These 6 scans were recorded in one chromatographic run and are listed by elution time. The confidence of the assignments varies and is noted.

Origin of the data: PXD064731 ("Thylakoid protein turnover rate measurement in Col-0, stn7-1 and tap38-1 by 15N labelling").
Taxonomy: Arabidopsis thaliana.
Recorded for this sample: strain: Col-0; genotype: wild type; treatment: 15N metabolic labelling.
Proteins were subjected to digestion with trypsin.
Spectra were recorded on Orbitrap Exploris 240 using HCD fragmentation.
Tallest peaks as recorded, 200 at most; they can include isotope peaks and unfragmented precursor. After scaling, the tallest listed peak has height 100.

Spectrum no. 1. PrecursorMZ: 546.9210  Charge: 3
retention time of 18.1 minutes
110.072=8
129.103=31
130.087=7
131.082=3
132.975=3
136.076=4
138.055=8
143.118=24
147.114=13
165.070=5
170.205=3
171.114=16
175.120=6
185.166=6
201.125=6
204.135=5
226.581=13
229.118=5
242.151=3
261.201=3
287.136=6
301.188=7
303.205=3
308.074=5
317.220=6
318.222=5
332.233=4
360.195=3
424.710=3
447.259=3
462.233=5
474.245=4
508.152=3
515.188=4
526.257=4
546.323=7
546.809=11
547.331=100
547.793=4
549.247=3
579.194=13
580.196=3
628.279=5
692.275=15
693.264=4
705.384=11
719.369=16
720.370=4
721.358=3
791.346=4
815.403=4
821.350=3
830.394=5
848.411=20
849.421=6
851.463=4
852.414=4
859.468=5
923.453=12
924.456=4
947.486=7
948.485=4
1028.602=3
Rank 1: M(ox)C(cam)AEAIVEGSQN(deam)GKK
Assignment confidence: 98%
Lower-ranked matches: none found
Molecular formula: C65H111N19O26S2 | Species: Arabidopsis thaliana | Neutral mass: 1637.741 Da
Peak assignments:
129.10,y1-H2O
130.09,y1-NH3
147.11,y1
308.07,b2
332.23,y3
360.20,y7(2+)
424.71,y8(2+)
447.26,y4
474.25,y9(2+)
508.15,b4
579.19,b5
580.20,b5 isotope
628.28,b6-CH4SO
692.28,b6
719.37,y7
720.37,y7 isotope
791.35,b7
830.39,y8-H2O
848.41,y8
849.42,y8 isotope
947.49,y9
948.49,y9 isotope

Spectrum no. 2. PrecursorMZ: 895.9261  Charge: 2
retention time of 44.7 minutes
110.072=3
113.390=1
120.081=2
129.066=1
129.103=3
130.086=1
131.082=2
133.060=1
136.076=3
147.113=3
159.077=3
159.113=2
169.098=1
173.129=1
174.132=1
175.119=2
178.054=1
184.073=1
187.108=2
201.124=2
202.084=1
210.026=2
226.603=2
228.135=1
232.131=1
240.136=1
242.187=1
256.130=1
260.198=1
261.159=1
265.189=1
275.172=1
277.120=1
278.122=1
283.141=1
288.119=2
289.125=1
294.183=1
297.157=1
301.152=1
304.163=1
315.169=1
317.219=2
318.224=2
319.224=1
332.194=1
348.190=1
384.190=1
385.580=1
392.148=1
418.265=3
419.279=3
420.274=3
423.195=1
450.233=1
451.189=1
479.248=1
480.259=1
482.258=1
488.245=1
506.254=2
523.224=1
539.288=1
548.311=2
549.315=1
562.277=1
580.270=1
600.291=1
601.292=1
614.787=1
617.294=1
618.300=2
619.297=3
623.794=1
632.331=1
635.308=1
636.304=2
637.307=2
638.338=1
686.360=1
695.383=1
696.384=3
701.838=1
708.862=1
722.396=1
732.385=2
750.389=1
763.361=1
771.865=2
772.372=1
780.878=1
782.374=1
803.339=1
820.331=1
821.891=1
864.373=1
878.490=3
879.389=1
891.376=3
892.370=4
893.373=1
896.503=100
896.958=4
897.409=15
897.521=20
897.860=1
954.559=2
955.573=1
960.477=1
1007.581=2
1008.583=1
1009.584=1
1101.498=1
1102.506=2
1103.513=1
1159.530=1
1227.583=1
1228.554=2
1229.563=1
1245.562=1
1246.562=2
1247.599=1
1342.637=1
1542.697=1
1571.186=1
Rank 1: SAEYMTHAPLGSLNSVGG
Assignment confidence: 85%
Lower-ranked matches: none found
Molecular formula: C76H119N21O27S | Species: Arabidopsis thaliana | Neutral mass: 1789.838 Da
Peak assignments:
110.07,imm(H)
131.08,a2
133.06,y2
136.08,imm(Y)
159.08,b2
232.13,y3
288.12,b3
289.13,b3 isotope
301.15,y4-H2O
451.19,b4
771.87,b15-NH3(2+)
772.37,b15-NH3(2+) isotope
820.33,b7
891.38,b8
1101.50,b10
1245.56,b12
1542.70,b15-NH3

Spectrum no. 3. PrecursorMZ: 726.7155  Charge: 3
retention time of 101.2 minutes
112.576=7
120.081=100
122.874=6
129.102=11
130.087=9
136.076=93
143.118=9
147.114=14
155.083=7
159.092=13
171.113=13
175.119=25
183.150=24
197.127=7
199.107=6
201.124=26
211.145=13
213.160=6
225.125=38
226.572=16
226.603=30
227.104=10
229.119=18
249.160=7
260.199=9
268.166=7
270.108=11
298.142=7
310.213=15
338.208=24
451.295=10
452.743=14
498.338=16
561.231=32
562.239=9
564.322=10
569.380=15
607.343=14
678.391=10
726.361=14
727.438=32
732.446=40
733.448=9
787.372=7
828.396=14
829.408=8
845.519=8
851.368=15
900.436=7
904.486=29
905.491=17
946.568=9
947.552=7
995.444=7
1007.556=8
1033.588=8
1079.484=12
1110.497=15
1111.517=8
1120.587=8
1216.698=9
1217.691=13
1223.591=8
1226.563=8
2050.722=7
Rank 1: (fo)-VPIIC(cam)TGNDFSTLYAPLIR
Assignment confidence: 80%
Lower-ranked matches: none found
Neutral mass: 2177.125 Da
Peak assignments:
120.08,imm(F)
136.08,imm(Y)
175.12,y1
183.15,int. PI-CO
197.13,a2
211.15,int. PI
225.13,b2
310.21,a3
338.21,b3
451.30,b4
498.34,y4
569.38,y5
732.45,y6
733.45,y6 isotope
845.52,y7
946.57,y8
1033.59,y9

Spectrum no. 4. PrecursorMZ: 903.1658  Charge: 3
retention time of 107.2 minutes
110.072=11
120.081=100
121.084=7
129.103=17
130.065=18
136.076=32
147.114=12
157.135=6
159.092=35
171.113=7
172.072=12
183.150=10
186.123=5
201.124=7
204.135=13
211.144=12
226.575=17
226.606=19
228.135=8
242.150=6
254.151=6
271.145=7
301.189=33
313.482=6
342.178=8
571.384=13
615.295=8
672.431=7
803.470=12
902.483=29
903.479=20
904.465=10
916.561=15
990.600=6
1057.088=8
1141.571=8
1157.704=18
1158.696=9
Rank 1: GNVALSVLMTTC(cam)STIGAIIMTPLLTK selected as M+2
Assignment confidence: 90%
Lower-ranked matches: none found
Molecular formula: C118H209N29O36S3 | Neutral mass: 2706.476 Da (M+2 peak)
Peak assignments:
129.10,y1-H2O
147.11,y1
172.07,b2
242.15,int. IGA
271.15,b3
342.18,b4
571.38,y5
672.43,y6
803.47,y7
916.56,y8
1157.70,y11

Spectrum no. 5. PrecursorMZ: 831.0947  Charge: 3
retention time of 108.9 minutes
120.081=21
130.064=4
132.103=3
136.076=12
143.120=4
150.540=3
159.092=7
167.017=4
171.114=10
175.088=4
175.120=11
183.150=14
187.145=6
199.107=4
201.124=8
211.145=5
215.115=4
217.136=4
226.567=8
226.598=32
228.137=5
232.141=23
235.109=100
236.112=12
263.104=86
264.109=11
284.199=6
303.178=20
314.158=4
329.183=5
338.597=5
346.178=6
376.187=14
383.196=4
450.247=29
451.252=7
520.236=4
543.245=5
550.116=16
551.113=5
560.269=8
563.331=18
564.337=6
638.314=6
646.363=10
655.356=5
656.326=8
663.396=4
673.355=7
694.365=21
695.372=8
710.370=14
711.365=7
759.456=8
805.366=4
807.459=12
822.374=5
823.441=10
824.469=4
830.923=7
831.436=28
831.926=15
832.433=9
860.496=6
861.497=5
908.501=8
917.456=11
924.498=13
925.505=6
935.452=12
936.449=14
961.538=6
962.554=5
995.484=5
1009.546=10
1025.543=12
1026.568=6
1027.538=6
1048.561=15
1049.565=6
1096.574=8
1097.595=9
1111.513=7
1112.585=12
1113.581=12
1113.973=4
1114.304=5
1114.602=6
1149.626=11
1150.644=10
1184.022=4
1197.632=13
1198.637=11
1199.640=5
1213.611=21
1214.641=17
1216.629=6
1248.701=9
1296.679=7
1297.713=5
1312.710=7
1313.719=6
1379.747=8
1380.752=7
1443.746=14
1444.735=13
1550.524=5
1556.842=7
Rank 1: DFIGSSTNLIMVTSTTLM(ox)LFAGR
Assignment confidence: 90%
Lower-ranked matches: DFIGSSTNLIM(ox)VTSTTLMLFAGR (confidence 5%)
The peaks do not settle the modification site.
Molecular formula: C109H179N27O35S2 | Neutral mass: 2490.262 Da
Peak assignments for the leading candidate:
120.08,imm(F)
143.12,int. IG-CO
171.11,int. IG
175.12,y1
201.12,int. VT
215.12,y2-NH3
228.14,int. NL
232.14,y2
235.11,a2
236.11,a2 isotope
263.10,b2
264.11,b2 isotope
303.18,y3
329.18,int. TNL
376.19,b3
450.25,y4
451.25,y4 isotope
520.24,b5
563.33,y5
564.34,y5 isotope
710.37,y6
759.46,y7-CH4SO
822.37,b8
823.44,y7
917.46,b9-H2O
924.50,y8
925.51,y8 isotope
935.45,b9
936.45,b9 isotope
1025.54,y9
1112.59,y10
1113.58,y10 isotope
1149.63,y11-CH4SO
1213.61,y11
1248.70,y12-CH4SO
1312.71,y12
1313.72,y12 isotope
1379.75,y13-CH4SO
1380.75,y13-CH4SO isotope
1443.75,y13
1556.84,y14

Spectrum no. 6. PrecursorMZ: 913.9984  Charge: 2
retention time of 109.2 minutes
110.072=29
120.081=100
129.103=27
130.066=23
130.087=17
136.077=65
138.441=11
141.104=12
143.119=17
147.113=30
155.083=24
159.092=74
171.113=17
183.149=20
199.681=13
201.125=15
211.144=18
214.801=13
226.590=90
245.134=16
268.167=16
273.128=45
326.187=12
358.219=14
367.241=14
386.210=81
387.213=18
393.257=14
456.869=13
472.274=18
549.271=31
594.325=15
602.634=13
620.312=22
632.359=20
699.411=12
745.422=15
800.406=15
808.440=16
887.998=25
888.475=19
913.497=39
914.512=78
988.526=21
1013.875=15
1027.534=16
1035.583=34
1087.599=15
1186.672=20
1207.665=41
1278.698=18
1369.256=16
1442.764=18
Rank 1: (fo)-MIIYATAVQTINSFVK
Assignment confidence: 85%
Lower-ranked matches: none found
Molecular formula: C84H135N19O24S | Species: Arabidopsis thaliana | Neutral mass: 1825.982 Da
Peak assignments:
120.08,imm(F)
129.10,y1-H2O
130.09,y1-NH3
136.08,imm(Y)
143.12,int. AV-CO
147.11,y1
171.11,int. AV
245.13,a2
273.13,b2
358.22,a3
386.21,b3
387.21,b3 isotope
393.26,y3
549.27,b4
594.33,y5
620.31,b5
1035.58,y9
1207.67,y11
1278.70,y12